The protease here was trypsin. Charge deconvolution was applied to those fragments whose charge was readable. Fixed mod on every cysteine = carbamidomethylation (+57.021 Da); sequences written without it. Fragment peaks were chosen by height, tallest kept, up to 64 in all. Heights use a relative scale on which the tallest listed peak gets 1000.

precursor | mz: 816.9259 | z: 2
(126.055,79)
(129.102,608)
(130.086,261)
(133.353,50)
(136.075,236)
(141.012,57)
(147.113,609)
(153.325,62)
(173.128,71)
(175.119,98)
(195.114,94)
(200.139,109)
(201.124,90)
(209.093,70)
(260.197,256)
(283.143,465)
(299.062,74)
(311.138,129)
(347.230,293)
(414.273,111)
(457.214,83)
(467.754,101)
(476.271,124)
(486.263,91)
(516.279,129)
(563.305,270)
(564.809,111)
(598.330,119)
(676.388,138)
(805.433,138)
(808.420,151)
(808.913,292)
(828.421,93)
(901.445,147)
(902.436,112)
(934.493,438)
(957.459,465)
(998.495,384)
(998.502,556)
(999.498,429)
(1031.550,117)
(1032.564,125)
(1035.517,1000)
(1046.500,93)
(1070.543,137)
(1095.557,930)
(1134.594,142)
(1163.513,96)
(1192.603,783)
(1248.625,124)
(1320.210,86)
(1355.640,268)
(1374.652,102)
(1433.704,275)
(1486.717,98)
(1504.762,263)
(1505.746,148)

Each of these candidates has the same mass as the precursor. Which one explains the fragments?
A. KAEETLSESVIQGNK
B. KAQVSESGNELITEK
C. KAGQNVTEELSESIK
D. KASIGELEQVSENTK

Candidate C: KAGQNVTEELSESIK. The b and y ion matches total 5 for A, 6 for B, 18 for C and 5 for D.

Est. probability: 99%
Peak labels: 129.10 is y1-H2O, 130.09 is y1-NH3, 147.11 is y1, 173.13 is int. VT-CO, 200.14 is b2, 201.12 is int. VT, 260.20 is y2, 347.23 is y3, 476.27 is y4, 563.31 is y5, 598.33 is b6, 676.39 is y6, 805.43 is y7, 808.42 is prec-NH3++, 828.42 is b8, 957.46 is b9, 1035.52 is y9, 1070.54 is b10, 1134.59 is y10, 1248.63 is y11, 1355.64 is b13-H2O, 1433.70 is y13, 1486.72 is b14, 1504.76 is y14